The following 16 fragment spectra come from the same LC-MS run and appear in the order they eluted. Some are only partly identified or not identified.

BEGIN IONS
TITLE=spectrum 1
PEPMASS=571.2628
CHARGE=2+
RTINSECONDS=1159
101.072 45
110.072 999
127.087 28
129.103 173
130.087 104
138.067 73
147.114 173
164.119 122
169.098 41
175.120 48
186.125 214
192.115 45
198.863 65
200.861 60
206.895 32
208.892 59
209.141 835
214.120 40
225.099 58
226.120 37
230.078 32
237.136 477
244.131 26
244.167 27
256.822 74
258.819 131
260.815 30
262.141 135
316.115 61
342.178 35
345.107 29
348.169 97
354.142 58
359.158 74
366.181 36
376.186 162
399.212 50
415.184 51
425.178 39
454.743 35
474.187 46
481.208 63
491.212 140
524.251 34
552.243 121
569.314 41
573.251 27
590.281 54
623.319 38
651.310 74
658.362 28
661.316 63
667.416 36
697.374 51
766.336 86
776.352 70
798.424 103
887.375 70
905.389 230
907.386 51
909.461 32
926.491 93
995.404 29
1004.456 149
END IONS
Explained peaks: imm H (110.07); y1-H2O (129.10); y1-NH3 (130.09); y1 (147.11); a2 (209.14); internal-DN (230.08); b2 (237.14); y2-H2O (244.13); y2 (262.14); internal-EDA (316.12); internal-DND (345.11); b3-H2O (348.17); y3-NH3 (359.16); b3 (366.18); y3 (376.19); internal-VEDA (415.18); y4-NH3 (474.19); b4 (481.21); y4 (491.21); a5 (524.25); b5 (552.24); y5-NH3 (573.25); y5 (590.28); a6 (623.32); b6 (651.31); y6 (661.32); b7 (766.34); y7 (776.35); y8-H2O (887.38); y8 (905.39); b9 (995.40); y9 (1004.46)
Proposed sequence: HVEDAVDNDK
Conf.: 0.99
Modified residues: none
Theoretical neutral mass: 1140.5047 Da
Backbone bonds with an ion: 9 of 9
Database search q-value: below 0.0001
Neutral mass: 1140.511 Da
Likely also present: NVQTQAVHSR/2 at m/z 570.30, with y1 (175.12); b2 (214.12); b3 (342.18); y3 (399.21); y5 (569.31); y6 (697.37); y7 (798.42); y8 (926.49)

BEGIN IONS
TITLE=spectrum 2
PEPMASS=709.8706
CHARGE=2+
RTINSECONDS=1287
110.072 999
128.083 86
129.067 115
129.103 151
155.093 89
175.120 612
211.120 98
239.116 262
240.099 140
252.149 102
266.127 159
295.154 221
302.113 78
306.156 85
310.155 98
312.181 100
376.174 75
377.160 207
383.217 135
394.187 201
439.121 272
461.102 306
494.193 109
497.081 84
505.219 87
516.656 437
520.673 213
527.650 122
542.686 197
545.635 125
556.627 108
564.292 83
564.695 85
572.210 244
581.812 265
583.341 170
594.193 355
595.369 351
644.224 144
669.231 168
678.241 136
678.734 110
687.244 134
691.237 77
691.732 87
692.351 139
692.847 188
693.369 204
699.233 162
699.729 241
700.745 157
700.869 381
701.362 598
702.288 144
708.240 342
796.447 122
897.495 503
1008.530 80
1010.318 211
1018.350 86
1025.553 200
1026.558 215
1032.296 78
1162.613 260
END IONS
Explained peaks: imm H (110.07); y1 (175.12); b2-H2O (239.12); b2-NH3 (240.10); internal-QH (266.13); y2-NH3 (295.15); y2 (312.18); b3-H2O (376.17); b3-NH3 (377.16); y3 (383.22); b3 (394.19); b4-NH3 (505.22); y10++ (581.81); y5 (583.34); precursor-H2O++ (700.87); precursor-NH3++ (701.36); y7 (796.45); y8 (897.50); y9-NH3 (1008.53); y9 (1025.55); y9 iso1 (1026.56); y10 (1162.61)
Proposed sequence: QQHQTNVSIAHR
Conf.: 0.99
Modified residues: none
Theoretical neutral mass: 1417.7175 Da
Backbone bonds with an ion: 8 of 11
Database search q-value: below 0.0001
Neutral mass: 1417.727 Da

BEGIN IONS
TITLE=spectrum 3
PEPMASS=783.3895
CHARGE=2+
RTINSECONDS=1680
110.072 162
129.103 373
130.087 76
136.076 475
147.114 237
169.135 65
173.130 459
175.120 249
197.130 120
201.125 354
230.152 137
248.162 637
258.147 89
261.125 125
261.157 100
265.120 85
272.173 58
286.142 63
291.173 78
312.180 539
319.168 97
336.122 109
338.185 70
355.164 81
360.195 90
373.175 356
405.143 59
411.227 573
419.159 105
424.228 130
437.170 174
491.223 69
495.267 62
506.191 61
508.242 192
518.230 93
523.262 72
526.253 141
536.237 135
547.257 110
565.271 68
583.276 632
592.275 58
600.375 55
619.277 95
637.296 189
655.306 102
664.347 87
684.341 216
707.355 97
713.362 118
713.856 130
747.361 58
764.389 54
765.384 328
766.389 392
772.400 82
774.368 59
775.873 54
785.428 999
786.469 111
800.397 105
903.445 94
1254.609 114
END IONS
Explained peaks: imm H (110.07); imm Y (136.08); y1 (175.12); y2 (312.18); y4-NH3 (523.26); internal-PEIDH (592.28); y6 (766.39); a6 (772.40); b6 (800.40); y7 (903.45); b10 (1254.61)
Proposed sequence: KYIEEHPEIDHR
Conf.: 0.90
Modified residues: none
Theoretical neutral mass: 1564.7634 Da
Backbone bonds with an ion: 4 of 11
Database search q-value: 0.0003
Neutral mass: 1564.764 Da

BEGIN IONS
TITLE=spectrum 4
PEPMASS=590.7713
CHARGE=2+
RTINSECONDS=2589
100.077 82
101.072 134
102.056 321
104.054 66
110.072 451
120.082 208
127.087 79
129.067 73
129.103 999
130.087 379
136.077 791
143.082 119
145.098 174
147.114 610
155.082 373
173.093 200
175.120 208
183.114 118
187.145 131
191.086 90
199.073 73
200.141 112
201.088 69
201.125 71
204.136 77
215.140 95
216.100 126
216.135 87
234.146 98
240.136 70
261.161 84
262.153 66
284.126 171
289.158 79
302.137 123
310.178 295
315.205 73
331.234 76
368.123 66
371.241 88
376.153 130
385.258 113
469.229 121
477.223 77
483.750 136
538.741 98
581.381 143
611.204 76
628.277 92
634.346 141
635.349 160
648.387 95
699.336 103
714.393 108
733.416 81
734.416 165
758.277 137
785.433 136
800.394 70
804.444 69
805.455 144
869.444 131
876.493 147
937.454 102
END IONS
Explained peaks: imm E (102.06); imm H (110.07); imm F (120.08); y1-H2O (129.10); y1-NH3 (130.09); imm Y (136.08); y1 (147.11); a2 (216.10); y2 (310.18); internal-HDD (368.12); y7++ (469.23); b5 (611.20); b6 (758.28); y6 (800.39); y7 (937.45)
Proposed sequence: NEHDDFLYK
Conf.: 0.99
Modified residues: none
Theoretical neutral mass: 1179.5197 Da
Backbone bonds with an ion: 6 of 8
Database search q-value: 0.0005
Neutral mass: 1179.528 Da

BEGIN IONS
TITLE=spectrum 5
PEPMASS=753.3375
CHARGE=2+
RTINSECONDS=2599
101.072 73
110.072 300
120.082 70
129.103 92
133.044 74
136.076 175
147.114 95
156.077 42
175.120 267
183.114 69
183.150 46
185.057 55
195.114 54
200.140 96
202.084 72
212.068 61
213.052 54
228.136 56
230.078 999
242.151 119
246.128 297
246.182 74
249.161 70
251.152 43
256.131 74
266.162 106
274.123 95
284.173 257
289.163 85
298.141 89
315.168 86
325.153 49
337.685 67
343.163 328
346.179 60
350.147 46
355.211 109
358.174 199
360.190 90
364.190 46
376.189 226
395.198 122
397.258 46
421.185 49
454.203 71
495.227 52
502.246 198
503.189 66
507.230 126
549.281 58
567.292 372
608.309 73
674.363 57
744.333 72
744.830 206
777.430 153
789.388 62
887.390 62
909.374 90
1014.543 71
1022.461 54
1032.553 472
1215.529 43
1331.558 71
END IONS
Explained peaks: a1 (133.04); y1 (175.12); a2 (246.13); b2 (274.12); y6++ (395.20); y8++ (502.25); b4 (503.19); y5 (674.36); precursor-H2O++ (744.33); precursor-NH3++ (744.83); y6 (789.39); y7-NH3 (887.39); y10-NH3 (1215.53); b11 (1331.56)
Proposed sequence: C[Carbamidomethyl]LNDVDDEVRDR
Conf.: 0.90
Modified residues: carbamidomethylation on C1
Theoretical neutral mass: 1504.6576 Da
Backbone bonds with an ion: 5 of 11
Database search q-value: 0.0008
Neutral mass: 1504.660 Da
Likely also present: DNLQPGTPIPDHAK/2 at m/z 751.89, with y1 (147.11); b2 (230.08); b3 (343.16); y3 (355.21); y5 (567.29); y7 (777.43); y10 (1032.55)

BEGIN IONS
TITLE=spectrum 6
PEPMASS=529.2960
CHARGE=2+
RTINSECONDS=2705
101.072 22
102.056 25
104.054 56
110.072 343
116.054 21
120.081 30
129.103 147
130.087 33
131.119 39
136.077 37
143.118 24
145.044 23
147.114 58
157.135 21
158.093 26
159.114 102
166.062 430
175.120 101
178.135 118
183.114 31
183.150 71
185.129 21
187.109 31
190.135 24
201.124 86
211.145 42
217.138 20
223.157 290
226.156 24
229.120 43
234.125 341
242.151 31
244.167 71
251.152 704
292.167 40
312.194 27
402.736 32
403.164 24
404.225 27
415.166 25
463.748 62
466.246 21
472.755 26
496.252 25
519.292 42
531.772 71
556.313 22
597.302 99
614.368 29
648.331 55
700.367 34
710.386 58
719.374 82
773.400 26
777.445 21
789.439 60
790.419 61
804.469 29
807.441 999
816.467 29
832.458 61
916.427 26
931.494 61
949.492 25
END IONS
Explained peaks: imm H (110.07); imm F (120.08); y1-NH3 (158.09); y1 (175.12); internal-PL-CO (183.15); internal-PL (211.15); a2 (223.16); b2 (251.15); internal-PLT (312.19); y7++ (404.23); y8-H2O++ (463.75); y8++ (472.76); y4 (496.25); y5 (597.30); y6 (710.39); y7-NH3 (790.42); y7 (807.44)
Proposed sequence: LHPLTSSFR
Conf.: 0.99
Modified residues: none
Theoretical neutral mass: 1056.5716 Da
Backbone bonds with an ion: 6 of 8
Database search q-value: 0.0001
Neutral mass: 1056.577 Da

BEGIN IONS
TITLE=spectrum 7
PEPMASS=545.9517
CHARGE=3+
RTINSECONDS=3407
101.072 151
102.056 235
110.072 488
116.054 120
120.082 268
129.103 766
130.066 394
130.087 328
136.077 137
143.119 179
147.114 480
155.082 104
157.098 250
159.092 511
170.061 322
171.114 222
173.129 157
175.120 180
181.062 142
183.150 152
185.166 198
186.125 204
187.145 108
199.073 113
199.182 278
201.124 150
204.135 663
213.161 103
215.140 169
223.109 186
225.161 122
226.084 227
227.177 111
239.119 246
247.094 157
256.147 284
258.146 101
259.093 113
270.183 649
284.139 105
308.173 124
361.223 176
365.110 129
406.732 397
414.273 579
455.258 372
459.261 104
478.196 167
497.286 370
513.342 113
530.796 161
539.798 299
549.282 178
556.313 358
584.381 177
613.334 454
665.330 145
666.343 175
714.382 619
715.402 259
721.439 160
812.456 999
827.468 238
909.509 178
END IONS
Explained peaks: a1 (102.06); imm H (110.07); y1-H2O (129.10); y1-NH3 (130.09); y1 (147.11); y2-H2O (186.13); y2 (204.14); b2-H2O (226.08); internal-VHA (308.17); y7++ (361.22); y4 (414.27); y5 (513.34); y10-H2O++ (530.80); y10++ (539.80); y6 (584.38); y7 (721.44)
Proposed sequence: ENNSIEEVHAVPIGK
Conf.: 0.99
Modified residues: none
Theoretical neutral mass: 1634.8264 Da
Backbone bonds with an ion: 7 of 14
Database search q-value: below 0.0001
Neutral mass: 1634.833 Da

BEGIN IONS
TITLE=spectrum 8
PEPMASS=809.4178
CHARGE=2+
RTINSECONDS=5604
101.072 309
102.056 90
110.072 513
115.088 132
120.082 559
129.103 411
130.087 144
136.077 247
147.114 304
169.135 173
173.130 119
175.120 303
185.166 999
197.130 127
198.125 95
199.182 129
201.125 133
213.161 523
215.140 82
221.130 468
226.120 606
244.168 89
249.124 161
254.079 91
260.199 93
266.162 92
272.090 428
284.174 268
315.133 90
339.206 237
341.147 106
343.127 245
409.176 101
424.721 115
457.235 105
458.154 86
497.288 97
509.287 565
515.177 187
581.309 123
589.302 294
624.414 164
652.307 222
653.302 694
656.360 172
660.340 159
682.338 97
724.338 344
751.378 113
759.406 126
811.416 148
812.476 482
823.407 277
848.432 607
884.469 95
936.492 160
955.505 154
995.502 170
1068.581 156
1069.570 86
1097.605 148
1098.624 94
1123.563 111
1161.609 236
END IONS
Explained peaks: imm Q (101.07); imm E (102.06); imm F (120.08); y1-H2O (129.10); y1-NH3 (130.09); y1 (147.11); a2 (185.17); b2 (213.16); internal-PQI (339.21); internal-DPQ (341.15); y3 (409.18); b4 (457.24); y10++ (581.31); y5-CH4SO (589.30); y5 (653.30); y6-CH4SO (660.34); b6 (682.34); y6 (724.34); y7-CH4SO (759.41); y7 (823.41); y8 (936.49); y10-CH4SO (1097.61); y10 (1161.61)
Proposed sequence: LVEDPQIVAPFM[Oxidation]DK
Conf.: 0.99
Modified residues: oxidation on M12
Theoretical neutral mass: 1616.8120 Da
Backbone bonds with an ion: 8 of 13
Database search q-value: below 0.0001
Neutral mass: 1616.821 Da
Likely also present: TFTTVADHQTTVQFPVYQGER/3 at m/z 809.07, with y1 (175.12); b2 (249.12); y5 (652.31); y6 (751.38); y7 (848.43); y8 (995.50); y9 (1123.56)

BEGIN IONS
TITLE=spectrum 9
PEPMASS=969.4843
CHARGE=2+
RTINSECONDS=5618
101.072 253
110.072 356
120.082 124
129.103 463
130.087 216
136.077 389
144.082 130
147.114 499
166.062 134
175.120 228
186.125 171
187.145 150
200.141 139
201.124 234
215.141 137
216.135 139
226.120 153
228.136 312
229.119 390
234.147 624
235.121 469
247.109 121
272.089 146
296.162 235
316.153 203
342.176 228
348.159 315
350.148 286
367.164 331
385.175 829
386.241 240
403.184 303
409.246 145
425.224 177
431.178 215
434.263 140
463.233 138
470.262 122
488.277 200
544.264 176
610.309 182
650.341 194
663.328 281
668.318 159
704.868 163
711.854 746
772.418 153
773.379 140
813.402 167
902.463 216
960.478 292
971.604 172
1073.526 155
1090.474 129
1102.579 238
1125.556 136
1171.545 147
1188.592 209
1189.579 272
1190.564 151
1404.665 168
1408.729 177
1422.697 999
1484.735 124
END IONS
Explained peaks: imm H (110.07); imm F (120.08); y1-H2O (129.10); y1-NH3 (130.09); imm Y (136.08); y1 (147.11); a2 (201.12); y2-H2O (216.14); b2 (229.12); y2 (234.15); internal-PH (235.12); b3 (316.15); internal-PHD (350.15); b4-H2O (385.18); b4 (403.18); y4 (434.26); internal-IPHD (463.23); y6 (650.34); y11++ (663.33); y12++ (711.85); y7 (813.40); y8 (960.48); b10 (1125.56); y10-NH3 (1171.55); y10 (1188.59); y12 (1422.70)
Proposed sequence: IDSSIPHDIFYSETVSK
Conf.: 0.99
Modified residues: none
Theoretical neutral mass: 1936.9418 Da
Backbone bonds with an ion: 12 of 16
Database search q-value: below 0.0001
Neutral mass: 1936.954 Da

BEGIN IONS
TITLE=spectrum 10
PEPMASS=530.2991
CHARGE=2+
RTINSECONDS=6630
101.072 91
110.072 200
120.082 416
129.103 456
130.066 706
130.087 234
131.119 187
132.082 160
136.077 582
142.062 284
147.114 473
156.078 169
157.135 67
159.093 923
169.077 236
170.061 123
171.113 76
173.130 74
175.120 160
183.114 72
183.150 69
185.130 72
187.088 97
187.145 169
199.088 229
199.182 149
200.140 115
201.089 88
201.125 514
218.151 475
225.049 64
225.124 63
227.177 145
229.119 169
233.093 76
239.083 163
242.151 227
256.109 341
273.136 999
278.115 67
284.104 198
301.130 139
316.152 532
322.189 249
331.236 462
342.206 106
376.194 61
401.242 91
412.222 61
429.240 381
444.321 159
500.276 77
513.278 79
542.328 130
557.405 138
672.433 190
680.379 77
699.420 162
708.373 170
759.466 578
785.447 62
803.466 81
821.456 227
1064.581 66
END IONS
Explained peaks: y1-H2O (129.10); y1-NH3 (130.09); y1 (147.11); imm W (159.09); y2-H2O (200.14); y2-NH3 (201.13); y2 (218.15); a2 (273.14); b2-NH3 (284.10); b2 (301.13); internal-SDL (316.15); y3 (331.24); internal-DLI (342.21); internal-SDLI (429.24); y4 (444.32); y5 (557.41); y6 (672.43); y7 (759.47)
Proposed sequence: NWSDLILAK
Conf.: 0.99
Modified residues: none
Theoretical neutral mass: 1058.5760 Da
Backbone bonds with an ion: 7 of 8
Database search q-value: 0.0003
Neutral mass: 1058.584 Da

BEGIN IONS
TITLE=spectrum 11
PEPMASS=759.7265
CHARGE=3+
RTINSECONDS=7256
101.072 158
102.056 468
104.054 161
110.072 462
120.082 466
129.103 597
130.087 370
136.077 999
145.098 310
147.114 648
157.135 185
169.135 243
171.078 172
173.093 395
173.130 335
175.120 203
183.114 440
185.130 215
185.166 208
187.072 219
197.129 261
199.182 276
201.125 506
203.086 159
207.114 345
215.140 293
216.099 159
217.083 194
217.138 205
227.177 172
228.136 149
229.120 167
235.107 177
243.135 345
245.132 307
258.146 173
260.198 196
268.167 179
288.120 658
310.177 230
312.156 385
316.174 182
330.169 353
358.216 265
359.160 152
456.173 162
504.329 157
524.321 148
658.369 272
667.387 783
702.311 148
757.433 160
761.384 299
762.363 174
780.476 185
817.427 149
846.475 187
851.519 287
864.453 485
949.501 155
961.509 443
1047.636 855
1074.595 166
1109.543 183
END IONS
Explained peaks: imm Q (101.07); imm E (102.06); imm M (104.05); imm H (110.07); y1-H2O (129.10); y1-NH3 (130.09); imm Y (136.08); y1 (147.11); a2 (173.13); b2-H2O (183.11); b2 (201.13); y2-H2O (258.15); b3-H2O (312.16); b3 (330.17); internal-MII (358.22); y7 (864.45)
Proposed sequence: LSELAMIIYNHQPLTNYEK
Conf.: 0.60
Runners-up: none of these (confidence 0.40)
Neutral mass: 2276.158 Da

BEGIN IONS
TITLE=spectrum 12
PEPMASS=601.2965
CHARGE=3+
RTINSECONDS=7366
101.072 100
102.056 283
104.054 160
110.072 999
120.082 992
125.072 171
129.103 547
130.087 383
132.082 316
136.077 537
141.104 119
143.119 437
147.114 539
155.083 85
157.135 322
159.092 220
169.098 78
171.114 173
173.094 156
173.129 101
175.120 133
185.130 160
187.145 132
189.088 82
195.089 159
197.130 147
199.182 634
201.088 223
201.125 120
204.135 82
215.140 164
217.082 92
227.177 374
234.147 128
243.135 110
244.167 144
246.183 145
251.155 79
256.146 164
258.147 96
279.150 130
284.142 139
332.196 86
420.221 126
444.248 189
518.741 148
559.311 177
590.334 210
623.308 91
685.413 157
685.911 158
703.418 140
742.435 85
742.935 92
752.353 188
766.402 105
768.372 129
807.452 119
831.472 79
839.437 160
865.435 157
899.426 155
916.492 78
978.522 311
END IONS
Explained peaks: imm E (102.06); imm M (104.05); imm H (110.07); y1-H2O (129.10); y1-NH3 (130.09); imm Y (136.08); y1 (147.11); b2 (195.09); y2 (246.18); b9++ (518.74); y6 (766.40); b7 (768.37); b8 (899.43)
Proposed sequence: HGIESMLMHYVEEVK
Conf.: 0.90
Modified residues: none
Theoretical neutral mass: 1800.8539 Da
Backbone bonds with an ion: 6 of 14
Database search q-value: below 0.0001
Neutral mass: 1800.868 Da

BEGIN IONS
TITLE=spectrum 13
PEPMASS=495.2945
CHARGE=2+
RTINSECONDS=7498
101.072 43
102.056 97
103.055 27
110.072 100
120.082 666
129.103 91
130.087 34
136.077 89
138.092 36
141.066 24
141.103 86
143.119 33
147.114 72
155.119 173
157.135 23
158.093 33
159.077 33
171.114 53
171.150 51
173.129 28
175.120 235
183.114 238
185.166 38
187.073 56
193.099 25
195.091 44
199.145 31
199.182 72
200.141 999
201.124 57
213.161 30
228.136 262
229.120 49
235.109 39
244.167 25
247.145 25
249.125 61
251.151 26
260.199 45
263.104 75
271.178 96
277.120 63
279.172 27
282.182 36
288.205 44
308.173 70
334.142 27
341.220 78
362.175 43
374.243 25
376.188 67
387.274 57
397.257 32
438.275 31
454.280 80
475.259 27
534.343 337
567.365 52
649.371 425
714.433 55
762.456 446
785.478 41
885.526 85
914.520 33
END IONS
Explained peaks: imm F (120.08); y1-NH3 (158.09); y1 (175.12); internal-VI-CO (185.17); a2 (200.14); internal-ID-CO (201.12); internal-VI (213.16); b2 (228.14); internal-ID (229.12); internal-DF-CO (235.11); internal-FV (247.15); internal-DF (263.10); y2-NH3 (271.18); y2 (288.21); b3 (341.22); internal-DFV (362.18); internal-IDF (376.19); y3 (387.27); y7++ (438.28); internal-IDFV (475.26); y4 (534.34); y5 (649.37); y6 (762.46)
Proposed sequence: NLIDFVIR
Conf.: 0.99
Modified residues: none
Theoretical neutral mass: 988.5706 Da
Backbone bonds with an ion: 7 of 7
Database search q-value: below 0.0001
Neutral mass: 988.574 Da

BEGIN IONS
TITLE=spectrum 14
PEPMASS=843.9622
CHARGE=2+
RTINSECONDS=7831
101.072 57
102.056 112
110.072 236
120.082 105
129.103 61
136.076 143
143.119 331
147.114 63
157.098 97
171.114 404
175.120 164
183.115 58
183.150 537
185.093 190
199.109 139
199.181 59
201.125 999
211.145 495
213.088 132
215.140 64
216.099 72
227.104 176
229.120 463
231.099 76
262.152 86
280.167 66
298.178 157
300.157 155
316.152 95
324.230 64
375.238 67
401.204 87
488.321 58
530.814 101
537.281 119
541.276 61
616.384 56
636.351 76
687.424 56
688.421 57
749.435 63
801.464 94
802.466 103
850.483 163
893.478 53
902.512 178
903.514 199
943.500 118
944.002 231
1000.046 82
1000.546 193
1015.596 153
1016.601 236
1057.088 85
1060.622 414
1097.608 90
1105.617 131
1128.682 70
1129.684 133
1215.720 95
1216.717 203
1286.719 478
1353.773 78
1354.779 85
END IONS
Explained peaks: imm E (102.06); imm F (120.08); a2 (143.12); b2 (171.11); y1 (175.12); b3 (300.16); b4 (401.20); y9++ (530.81); y4 (537.28); y5 (636.35); y6 (749.44); y7 (850.48); y9 (1060.62); y11 (1286.72)
Proposed sequence: GLETPEPITLVFTNR
Conf.: 0.99
Modified residues: none
Theoretical neutral mass: 1685.8988 Da
Backbone bonds with an ion: 9 of 14
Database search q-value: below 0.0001
Neutral mass: 1685.910 Da

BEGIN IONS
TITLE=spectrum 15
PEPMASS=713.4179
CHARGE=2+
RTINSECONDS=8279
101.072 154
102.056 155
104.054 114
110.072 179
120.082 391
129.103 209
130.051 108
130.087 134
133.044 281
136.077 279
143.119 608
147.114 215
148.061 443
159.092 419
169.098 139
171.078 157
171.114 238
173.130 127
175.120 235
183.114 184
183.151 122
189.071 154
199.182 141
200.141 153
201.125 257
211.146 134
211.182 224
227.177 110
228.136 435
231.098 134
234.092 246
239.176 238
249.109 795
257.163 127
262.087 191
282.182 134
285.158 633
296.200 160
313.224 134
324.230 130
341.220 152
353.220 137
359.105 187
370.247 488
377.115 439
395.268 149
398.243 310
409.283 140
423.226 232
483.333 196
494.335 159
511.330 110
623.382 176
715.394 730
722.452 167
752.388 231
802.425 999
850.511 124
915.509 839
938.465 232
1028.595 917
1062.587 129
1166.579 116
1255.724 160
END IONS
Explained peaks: a2 (143.12); imm W (159.09); b2 (171.11); internal-LS-CO (173.13); y1 (175.12); internal-LS-H2O (183.11); internal-IL-CO (199.18); a3 (200.14); internal-LS (201.13); internal-IL (227.18); b3 (228.14); a4 (257.16); b4 (285.16); internal-IGGI (341.22); a5 (370.25); b5 (398.24); a6 (483.33); b6 (511.33); y6 (715.39); y7 (802.43); y8 (915.51); y9 (1028.60); y12 (1255.72)
Proposed sequence: GIGGILLSPVTGWR
Conf.: 0.99
Modified residues: none
Theoretical neutral mass: 1424.8140 Da
Backbone bonds with an ion: 8 of 13
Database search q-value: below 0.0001
Neutral mass: 1424.821 Da
Likely also present: APLLVEVQETVTE/2 at m/z 714.39, with y1 (148.06); b2 (169.10); y2 (249.11); b3 (282.18); b4 (395.27); b5 (494.34); b6 (623.38); b7 (722.45); b8 (850.51)

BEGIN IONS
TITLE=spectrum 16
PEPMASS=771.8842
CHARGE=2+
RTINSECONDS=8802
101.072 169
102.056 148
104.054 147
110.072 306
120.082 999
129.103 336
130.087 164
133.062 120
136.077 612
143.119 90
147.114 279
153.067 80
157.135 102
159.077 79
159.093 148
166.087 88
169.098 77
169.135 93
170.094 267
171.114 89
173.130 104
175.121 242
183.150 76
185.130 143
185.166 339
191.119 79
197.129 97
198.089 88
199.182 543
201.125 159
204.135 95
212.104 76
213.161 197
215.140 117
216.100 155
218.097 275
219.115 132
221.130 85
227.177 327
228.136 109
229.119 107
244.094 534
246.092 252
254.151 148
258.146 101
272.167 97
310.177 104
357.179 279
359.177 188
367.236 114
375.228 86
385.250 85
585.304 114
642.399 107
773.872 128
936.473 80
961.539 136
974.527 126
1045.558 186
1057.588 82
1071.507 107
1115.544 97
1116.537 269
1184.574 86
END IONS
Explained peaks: imm M (104.05); y1-H2O (129.10); y1-NH3 (130.09); imm Y (136.08); y1 (147.11); a2 (218.10); b2 (246.09); y2 (310.18); b3 (359.18); y9 (1071.51)
Proposed sequence: NMLLDSLSMIDYK
Conf.: 0.90
Modified residues: none
Theoretical neutral mass: 1541.7470 Da
Backbone bonds with an ion: 5 of 12
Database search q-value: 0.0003
Neutral mass: 1541.754 Da

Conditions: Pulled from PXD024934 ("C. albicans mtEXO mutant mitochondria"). In terms of species, the sample is from Candida albicans. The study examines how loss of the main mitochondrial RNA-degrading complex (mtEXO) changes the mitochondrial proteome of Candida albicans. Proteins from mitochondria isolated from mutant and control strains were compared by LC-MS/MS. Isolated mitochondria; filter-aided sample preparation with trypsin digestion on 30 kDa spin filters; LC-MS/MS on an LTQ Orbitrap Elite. The sample: material: isolated mitochondria; extract: FASP trypsin digest. Digestion was done with trypsin. Instrument: LTQ Orbitrap Elite (fragmentation by HCD).